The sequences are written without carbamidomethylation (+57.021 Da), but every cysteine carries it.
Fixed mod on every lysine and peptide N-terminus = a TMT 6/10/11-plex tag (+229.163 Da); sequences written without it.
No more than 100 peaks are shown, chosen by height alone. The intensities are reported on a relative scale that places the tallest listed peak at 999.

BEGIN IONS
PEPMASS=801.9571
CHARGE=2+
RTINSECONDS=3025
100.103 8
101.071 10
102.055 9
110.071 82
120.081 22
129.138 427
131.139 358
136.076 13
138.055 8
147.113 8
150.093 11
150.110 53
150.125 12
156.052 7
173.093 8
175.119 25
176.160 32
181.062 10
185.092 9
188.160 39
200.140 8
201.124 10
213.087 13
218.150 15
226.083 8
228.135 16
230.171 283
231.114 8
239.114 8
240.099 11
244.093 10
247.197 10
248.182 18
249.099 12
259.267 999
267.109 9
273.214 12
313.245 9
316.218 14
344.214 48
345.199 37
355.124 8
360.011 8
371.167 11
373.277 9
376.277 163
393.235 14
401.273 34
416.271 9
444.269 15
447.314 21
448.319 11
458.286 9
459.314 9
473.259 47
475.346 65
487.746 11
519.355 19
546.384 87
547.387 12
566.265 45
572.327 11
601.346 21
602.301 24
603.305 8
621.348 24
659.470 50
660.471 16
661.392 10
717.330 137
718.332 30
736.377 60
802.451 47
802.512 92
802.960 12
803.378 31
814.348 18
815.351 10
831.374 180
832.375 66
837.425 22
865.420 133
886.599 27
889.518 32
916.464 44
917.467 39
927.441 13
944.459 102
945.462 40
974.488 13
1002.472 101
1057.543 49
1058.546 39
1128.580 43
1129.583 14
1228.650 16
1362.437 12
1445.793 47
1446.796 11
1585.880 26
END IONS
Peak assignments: imm E at 102.055, tag reporter at 129.138, tag reporter at 131.139, tag ion at 230.171, a1 at 316.218, b1 at 344.214, y1 at 376.277, b2 at 473.259, y2 at 475.346, y3 at 546.384, y3 13C at 547.387, b3 at 602.301, b3 13C at 603.305, y9-H2O++ at 621.348, y4 at 659.470, y4 13C at 660.471, b4 at 717.330, b4 13C at 718.332, a5 at 803.378, b5-NH3 at 814.348, b5-NH3 13C at 815.351, b5 at 831.374, b5 13C at 832.375, y6 at 886.599, a6 at 916.464, a6 13C at 917.467, b6 at 944.459, b6 13C at 945.462, b7 at 1057.543, b7 13C at 1058.546, b8 at 1128.580, b8 13C at 1129.583
Putative IDs:
  NEEDNIIAVK (0.99)
Modifications: only the fixed ones
Molecular formula: C64[13C]8H121N15[15N]2O23
Theoretical neutral mass: 1601.9030 Da
Mass error: -2.1 ppm
Backbone bonds with an ion: 9 of 9
Protein match: Uncharacterized protein YwsA (ywsA, P96728)
Residues: 36-45
Species: Bacillus subtilis
Precursor neutral mass: 1601.900 Da

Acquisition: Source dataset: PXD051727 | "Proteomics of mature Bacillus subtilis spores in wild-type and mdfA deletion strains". The sample was prepared from Bacillus subtilis PY79. Conditions of this sample: strain: PY79; material: mature spores; extract: high pH reversed-phase peptide fraction; fraction: 1. Digestion protease: trypsin. Analysis was carried out on Orbitrap Fusion.